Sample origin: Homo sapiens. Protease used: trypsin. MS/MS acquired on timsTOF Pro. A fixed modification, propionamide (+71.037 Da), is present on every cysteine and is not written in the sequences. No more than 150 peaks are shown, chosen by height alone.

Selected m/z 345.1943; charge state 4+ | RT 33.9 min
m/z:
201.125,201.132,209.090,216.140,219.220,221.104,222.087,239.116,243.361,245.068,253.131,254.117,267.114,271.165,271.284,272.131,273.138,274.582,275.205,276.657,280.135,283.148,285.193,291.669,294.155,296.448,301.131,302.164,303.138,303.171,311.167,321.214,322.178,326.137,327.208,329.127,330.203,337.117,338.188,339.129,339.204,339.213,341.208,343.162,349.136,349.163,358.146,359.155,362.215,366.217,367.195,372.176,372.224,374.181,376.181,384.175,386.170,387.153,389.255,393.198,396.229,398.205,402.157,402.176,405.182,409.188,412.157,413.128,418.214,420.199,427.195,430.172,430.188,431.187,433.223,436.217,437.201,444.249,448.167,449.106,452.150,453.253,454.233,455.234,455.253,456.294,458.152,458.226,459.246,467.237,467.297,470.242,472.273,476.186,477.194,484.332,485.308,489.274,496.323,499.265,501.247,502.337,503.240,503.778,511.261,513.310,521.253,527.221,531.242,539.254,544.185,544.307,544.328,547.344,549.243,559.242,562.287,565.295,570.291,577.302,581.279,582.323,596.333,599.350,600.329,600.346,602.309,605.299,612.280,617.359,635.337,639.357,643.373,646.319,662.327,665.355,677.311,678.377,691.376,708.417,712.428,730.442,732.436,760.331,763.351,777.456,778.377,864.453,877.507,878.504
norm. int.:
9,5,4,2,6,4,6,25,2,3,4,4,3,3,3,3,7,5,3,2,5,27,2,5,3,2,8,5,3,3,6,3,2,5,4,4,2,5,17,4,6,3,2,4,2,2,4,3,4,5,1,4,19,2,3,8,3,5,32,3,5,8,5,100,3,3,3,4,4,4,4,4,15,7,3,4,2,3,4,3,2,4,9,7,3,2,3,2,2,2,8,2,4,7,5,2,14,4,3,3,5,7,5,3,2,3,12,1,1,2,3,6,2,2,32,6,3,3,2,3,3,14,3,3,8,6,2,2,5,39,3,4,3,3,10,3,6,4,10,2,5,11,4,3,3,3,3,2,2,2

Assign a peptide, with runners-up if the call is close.
VTHYFIDLNKK, 0.99

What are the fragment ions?
mz,ion
275.205,y2
389.255,y3
502.337,y4
617.359,y5
730.442,y6
877.507,y7
201.125,b2
338.188,b3
501.247,b4
372.224,y3-17
485.308,y4-17
599.350,y5-18
600.329,y5-17
712.428,y6-18
343.162,int DLN
402.176,int THY
489.274,int FIDL
539.254,int YFID
878.504,y7 13C